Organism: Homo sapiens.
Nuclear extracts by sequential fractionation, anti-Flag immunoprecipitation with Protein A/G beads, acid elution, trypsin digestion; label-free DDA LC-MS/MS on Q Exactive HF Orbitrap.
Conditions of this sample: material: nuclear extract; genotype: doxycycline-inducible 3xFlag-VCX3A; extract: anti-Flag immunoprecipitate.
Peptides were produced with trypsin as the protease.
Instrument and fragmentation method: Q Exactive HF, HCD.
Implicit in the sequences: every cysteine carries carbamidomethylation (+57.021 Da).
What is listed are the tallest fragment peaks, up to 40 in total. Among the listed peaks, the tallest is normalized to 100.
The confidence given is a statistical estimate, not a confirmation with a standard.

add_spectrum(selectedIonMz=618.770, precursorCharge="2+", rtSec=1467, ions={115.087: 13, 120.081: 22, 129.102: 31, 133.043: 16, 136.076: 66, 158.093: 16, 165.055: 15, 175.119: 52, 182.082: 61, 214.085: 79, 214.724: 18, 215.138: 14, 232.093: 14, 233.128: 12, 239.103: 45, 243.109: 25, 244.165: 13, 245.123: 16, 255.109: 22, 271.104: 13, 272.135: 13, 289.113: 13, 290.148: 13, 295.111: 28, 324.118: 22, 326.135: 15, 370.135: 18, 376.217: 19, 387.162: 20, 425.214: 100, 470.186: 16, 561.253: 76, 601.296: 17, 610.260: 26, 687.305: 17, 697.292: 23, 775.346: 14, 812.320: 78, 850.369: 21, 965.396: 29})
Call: DRDYFDYSR
Estimated confidence: 99%
Explained intensity: 54%; Protein: Pre-mRNA-splicing factor CWC22 homolog (CWC22, Q9HCG8); Residues: 42-50; Taxon: Homo sapiens; Neutral mass: 1235.525 Da
What each peak is: 120.081 immonium F | 136.076 immonium Y | 158.093 y1-NH3 | 175.119 y1 | 245.123 y2-NH3 | 255.109 b2-NH3 | 272.135 b2 | 370.135 b3-NH3 | 387.162 b3 | 425.214 y3 | 561.253 y8++ | 610.260 precursor-NH3++ | 687.305 y5 | 697.292 b5 | 812.320 b6 | 850.369 y6 | 965.396 y7